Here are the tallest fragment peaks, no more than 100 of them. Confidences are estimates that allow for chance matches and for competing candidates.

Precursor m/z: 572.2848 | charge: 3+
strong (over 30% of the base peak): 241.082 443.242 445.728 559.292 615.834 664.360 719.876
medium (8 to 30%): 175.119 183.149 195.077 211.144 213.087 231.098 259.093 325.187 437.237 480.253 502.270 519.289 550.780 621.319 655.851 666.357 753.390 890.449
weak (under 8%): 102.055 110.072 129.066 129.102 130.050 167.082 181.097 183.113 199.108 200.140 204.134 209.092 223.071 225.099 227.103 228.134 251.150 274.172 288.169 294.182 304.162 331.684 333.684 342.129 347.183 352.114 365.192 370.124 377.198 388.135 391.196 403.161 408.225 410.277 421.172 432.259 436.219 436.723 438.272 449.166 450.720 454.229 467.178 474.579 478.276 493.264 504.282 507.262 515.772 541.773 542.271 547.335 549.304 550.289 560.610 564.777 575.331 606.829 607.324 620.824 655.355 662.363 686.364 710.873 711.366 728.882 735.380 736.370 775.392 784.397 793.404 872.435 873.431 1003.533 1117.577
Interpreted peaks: 102.055 = a1, 110.072 = imm(H), 175.119 = y1, 183.149 = internal-PL-CO, 199.108 = internal-EP-CO, 200.140 = internal-LN-CO, 209.092 = internal-EP-H2O, 211.144 = internal-PL, 225.099 = internal-HS, 227.103 = internal-EP, 228.134 = internal-LN, 231.098 = a2, 241.082 = b2-H2O, 251.150 = internal-IH, 259.093 = b2, 304.162 = y2, 325.187 = internal-PLN, 333.684 = y5++, 365.192 = internal-NIH, 370.124 = b3-H2O, 377.198 = y6++, 388.135 = b3, 432.259 = y3, 436.723 = y7-H2O++, 438.272 = internal-PLNI, 443.242 = y11+++, 445.728 = y7++, 454.229 = internal-EPLN, 467.178 = b4-H2O, 478.276 = internal-LNIH, 493.264 = y8-H2O++, 502.270 = y8++, 519.289 = y4, 550.289 = y9-H2O++, 550.780 = y9-NH3++, 559.292 = y9++, 575.331 = internal-PLNIH, 606.829 = y10-H2O++, 607.324 = y10-NH3++, 615.834 = y10++, 655.355 = y11-H2O++, 655.851 = y11-NH3++, 662.363 = internal-PLNIHS, 664.360 = y11++, 666.357 = y5, 719.876 = y12-H2O++, 728.882 = y12++, 735.380 = y6-H2O, 736.370 = y6-NH3, 753.390 = y6, 784.397 = y13-H2O++, 793.404 = y13++, 872.435 = y7-H2O, 873.431 = y7-NH3, 890.449 = y7, 1003.533 = y8, 1117.577 = y9
Candidates:
  EEEPLNIHSFSKER, 0.99
Mods: none
Molecular formula: C74H115N21O26
Bond coverage: 13 of 13
Neutral mass: 1713.833 Da

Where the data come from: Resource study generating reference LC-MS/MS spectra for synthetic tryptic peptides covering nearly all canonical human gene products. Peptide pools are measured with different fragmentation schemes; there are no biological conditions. Sample conditions: run type: standard. Note that fragmentation was by HCD. Source: synthetic peptides.